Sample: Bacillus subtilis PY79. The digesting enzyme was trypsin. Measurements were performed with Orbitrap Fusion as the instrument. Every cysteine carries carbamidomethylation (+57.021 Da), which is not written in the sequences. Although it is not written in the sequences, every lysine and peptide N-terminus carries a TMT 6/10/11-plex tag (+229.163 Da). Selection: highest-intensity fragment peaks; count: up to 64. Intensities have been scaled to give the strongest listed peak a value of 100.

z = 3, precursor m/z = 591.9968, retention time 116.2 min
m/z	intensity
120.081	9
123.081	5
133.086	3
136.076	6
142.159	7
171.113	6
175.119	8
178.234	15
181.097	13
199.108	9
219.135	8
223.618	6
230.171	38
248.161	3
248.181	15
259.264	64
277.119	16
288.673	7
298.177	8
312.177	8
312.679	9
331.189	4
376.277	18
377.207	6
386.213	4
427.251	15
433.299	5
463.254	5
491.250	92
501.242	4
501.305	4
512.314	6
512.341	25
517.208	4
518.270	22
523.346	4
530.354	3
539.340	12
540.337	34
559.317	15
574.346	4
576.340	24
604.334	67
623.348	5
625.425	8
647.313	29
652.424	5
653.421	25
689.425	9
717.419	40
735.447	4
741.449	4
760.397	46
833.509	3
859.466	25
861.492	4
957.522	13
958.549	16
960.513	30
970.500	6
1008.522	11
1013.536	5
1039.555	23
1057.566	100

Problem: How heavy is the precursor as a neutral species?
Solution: 1772.969 Da, which is the difference m/z − 1.00728 multiplied by 3.

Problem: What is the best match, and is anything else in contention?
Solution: M(+15.99)NLIPTVIEQTNR - 99%

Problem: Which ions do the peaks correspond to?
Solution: 1057.57 y(9) | 491.25 b(2) | 604.33 b(3) | 760.40 y(6) | 717.42 b(4) | 230.17 tag ion | 540.34 b(3)-CH4SO | 960.51 y(8) | 647.31 y(5) | 859.47 y(7) | 653.42 b(4)-CH4SO | 576.34 a(3) | 1039.56 y(9)-H2O | 518.27 y(4) | 427.25 b(2)-CH4SO | 181.10 internal PT-H2O | 199.11 internal PT | 689.43 a(4) | 298.18 internal PTV | 175.12 y(1) | 171.11 internal PT-CO | 377.21 b(1) | 463.25 a(2) | 501.24 y(4)-NH3